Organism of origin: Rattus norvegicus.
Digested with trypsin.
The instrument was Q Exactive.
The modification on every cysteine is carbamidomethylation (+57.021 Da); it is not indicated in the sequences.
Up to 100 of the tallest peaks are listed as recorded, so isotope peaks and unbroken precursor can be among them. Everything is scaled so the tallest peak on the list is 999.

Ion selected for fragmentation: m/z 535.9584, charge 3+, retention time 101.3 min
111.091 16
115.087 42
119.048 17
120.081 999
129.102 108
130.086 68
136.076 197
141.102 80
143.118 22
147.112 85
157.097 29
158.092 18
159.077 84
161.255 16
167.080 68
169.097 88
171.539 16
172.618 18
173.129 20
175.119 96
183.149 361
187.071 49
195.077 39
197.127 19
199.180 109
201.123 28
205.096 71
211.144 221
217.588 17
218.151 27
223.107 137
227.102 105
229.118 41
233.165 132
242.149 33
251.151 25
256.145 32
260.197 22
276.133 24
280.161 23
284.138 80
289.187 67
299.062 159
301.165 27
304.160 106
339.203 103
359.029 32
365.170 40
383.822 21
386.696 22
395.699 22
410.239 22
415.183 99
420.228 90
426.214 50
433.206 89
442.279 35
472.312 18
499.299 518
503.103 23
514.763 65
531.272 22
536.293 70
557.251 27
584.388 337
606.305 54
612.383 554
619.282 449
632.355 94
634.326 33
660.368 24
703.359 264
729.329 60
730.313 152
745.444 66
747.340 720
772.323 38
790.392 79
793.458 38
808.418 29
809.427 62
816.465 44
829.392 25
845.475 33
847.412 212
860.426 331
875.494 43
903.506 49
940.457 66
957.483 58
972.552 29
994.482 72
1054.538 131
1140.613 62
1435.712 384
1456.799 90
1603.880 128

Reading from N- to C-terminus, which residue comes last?
Lysine, i.e. K.

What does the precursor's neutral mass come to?
1604.853 Da. Working: subtract the proton mass 1.00728 from the m/z, then multiply by 3.

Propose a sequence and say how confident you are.
RVSVGIFGSPWMAAK
Chance of being right: 99%

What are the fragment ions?
147.11  y1
218.15  y2
289.19  y3
420.23  y4
606.31  y5
703.36  y6
790.39  y7
395.70  y7++
847.41  y8
994.48  y9
442.28  b4
499.30  b5
612.38  b6
816.47  b8
903.51  b9
129.10  y1-H2O
130.09  y1-NH3
201.12  y2-NH3
386.70  y7-H2O++
120.08  b2-NH3++
584.39  a6
415.18  int. PWM
557.25  int. PWMAA

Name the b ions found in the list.
b4, b5, b6, b8 and b9.